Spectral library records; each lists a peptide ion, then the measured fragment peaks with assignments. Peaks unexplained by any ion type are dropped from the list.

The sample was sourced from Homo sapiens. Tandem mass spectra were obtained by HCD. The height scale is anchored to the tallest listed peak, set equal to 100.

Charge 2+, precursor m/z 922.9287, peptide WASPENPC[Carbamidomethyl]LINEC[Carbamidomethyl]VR
102.055 : 2 (imm E)
157.097 : 4 (int. SP-CO)
159.092 : 14 (imm W)
167.082 : 3 (int. SP-H2O)
175.119 : 11 (y1+)
185.093 : 8 (int. SP)
199.108 : 6 (int. PE-CO)
227.103 : 21 (int. PE)
230.129 : 10 (a2+)
244.093 : 4 (int. EN)
258.124 : 20 (b2+)
274.187 : 2 (y2+)
296.124 : 9 (int. SPE-H2O)
314.135 : 8 (int. SPE)
341.146 : 34 (int. PEN)
345.156 : 20 (b3+)
371.176 : 4 (int. PC[Carbamidomethyl]L)
428.180 : 11 (int. SPEN)
434.219 : 8 (y3+)
484.259 : 1 (int. PC[Carbamidomethyl]LI)
563.261 : 6 (y4+)
571.251 : 5 (b5+)
580.782 : 16 (y9++)
629.284 : 2 (y10-NH3++)
637.807 : 8 (y10++)
660.279 : 1 (y5-NH3+)
667.282 : 2 (b6-H2O+)
668.272 : 7 (b6-NH3+)
677.305 : 29 (y5+)
685.295 : 5 (b6+)
741.845 : 2 (y12-H2O++)
742.339 : 4 (y12-NH3++)
750.852 : 33 (y12++)
785.358 : 3 (y13-H2O++)
785.858 : 5 (y13-NH3++)
790.389 : 21 (y6+)
794.367 : 17 (y13++)
903.474 : 12 (y7+)
913.920 : 2 (parent-H2O++)
914.414 : 3 (parent-NH3++)
1063.504 : 10 (y8+)
1160.558 : 100 (y9+)
1257.575 : 1 (y10-NH3+)
1274.598 : 22 (y10+)
1403.644 : 7 (y11+)
1500.698 : 19 (y12+)
1587.733 : 8 (y13+)
Assignment confidence: 99%